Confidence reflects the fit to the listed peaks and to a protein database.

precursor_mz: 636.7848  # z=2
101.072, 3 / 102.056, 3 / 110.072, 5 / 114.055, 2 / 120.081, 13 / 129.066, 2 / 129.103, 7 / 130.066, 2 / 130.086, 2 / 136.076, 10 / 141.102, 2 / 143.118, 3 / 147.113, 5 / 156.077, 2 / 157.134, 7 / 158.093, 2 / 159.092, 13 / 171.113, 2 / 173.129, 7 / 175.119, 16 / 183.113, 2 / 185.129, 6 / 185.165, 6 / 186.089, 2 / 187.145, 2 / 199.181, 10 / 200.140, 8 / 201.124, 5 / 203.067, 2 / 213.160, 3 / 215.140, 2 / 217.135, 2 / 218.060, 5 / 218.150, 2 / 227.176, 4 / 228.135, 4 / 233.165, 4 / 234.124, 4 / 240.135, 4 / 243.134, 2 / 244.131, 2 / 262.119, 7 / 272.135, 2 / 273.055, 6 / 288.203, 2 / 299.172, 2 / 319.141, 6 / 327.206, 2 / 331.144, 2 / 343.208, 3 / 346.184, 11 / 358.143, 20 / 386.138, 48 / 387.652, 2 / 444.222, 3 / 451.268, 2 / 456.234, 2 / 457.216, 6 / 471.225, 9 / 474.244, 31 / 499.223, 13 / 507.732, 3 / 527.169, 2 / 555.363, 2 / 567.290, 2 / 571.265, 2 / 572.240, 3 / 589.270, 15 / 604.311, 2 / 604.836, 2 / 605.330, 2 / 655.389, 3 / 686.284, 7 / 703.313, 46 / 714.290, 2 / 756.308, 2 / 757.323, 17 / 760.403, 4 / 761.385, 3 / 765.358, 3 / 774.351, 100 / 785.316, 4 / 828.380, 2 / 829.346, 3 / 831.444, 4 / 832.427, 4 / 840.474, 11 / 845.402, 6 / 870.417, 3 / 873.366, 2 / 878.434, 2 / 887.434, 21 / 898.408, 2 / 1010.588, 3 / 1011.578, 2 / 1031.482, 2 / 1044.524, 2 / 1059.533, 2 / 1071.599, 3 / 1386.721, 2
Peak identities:
774.351,y7
386.138,b3
703.313,y6
474.244,y4
887.434,y8
358.143,a3
757.323,y7-NH3
175.119,y1
589.270,y5
499.223,b4
346.184,y3
199.181,internal-II-CO
471.225,a4
686.284,y6-NH3
157.134,internal-IA-CO
273.055,b2
457.216,y4-NH3
185.129,internal-IA
227.176,internal-II
101.072,Q immonium
572.240,y5-NH3
870.417,y8-NH3
102.056,E immonium
444.222,y8^2+
299.172,internal-IAN
215.140,internal-EI-CO
456.234,y4-H2O
186.089,internal-AN
272.135,y2-NH3
158.093,y1-NH3
243.134,internal-EI
571.265,y5-H2O
Best hit: C(+39.99)EIIANDQGNR [75%]
Measured neutral mass: 1271.555 Da

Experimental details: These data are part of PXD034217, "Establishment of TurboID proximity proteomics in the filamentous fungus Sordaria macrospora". Sample species: Sordaria macrospora. Sample conditions: material: mycelium; medium: Sordaria Westergaard's medium with 50 nM biotin and 40 mg/L arginine; time: 4 days growth; treatment: biotin boost 10 µM, 30 min; extract: biotin affinity purification (Strep-Tactin). Digest: trypsin. The experiment used Q Exactive HF as its mass spectrometer. Peaks come from MaxQuant's processed lists, in which most multiply charged fragments are given as 1+.